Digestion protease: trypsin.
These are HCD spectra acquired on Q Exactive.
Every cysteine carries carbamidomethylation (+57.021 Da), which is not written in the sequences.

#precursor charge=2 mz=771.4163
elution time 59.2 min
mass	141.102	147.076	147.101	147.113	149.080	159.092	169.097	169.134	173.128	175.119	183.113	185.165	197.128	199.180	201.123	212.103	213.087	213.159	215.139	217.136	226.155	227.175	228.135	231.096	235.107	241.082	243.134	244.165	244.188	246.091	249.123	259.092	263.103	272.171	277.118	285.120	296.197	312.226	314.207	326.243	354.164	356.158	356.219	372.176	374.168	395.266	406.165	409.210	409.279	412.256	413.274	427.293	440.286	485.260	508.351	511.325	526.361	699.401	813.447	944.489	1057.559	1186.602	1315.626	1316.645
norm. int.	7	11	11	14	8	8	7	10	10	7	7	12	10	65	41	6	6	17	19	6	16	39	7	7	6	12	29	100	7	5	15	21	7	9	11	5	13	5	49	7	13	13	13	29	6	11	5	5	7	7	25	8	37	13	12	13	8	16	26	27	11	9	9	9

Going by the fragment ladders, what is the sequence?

The precursor is at m/z 771.4163, its charge is 2+, and its neutral mass is 1540.818 Da.

y ions read from the C-terminal end; the starting point is water plus a proton (19.018):
y1 147.113: +128.095 = K
y2 244.165: +97.052 = P
y4 440.286: +196.121 = a gap consistent with P + V
y5 511.325: +71.039 = A
y7 699.401: +188.076 = a gap consistent with G + M, or S + T
y8 813.447: +114.046 = N
y9 944.489: +131.042 = M
y10 1057.559: +113.070 = L/I
y11 1186.602: +129.043 = E
Interval from the last y ion to the full peptide (MH+): 355.22 = an unresolved gap

Starting from a proton (1.007), the b series reads from the N-terminus:
b2 227.175: +226.168 = possibly L/I + L/I
b3 356.219: +129.044 = E
b4 485.260: +129.041 = E

What the steps support is {226.168}EELMN{188.076}A{196.121}PK; they leave the rest open. L = Leu or Ile.

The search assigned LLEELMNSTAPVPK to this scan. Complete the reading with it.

226.168: LL, 226.168 by calculation
188.076: ST, 188.080 by calculation
196.121: PV, 196.121 by calculation
Whole peptide: calculated 1540.817 Da, measured 1540.818.

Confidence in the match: 0.99
Peak identities: 147.113 [y1+], 199.180 [a2+], 226.155 [y2-H2O+], 227.175 [b2+], 244.165 [y2+], 354.164 [internal LEE-H2O], 356.219 [b3+], 372.176 [internal LEE], 374.168 [internal NSTA], 440.286 [y4+], 485.260 [b4+], 511.325 [y5+], 699.401 [y7+], 813.447 [y8+], 944.489 [y9+], 1057.559 [y10+], 1186.602 [y11+]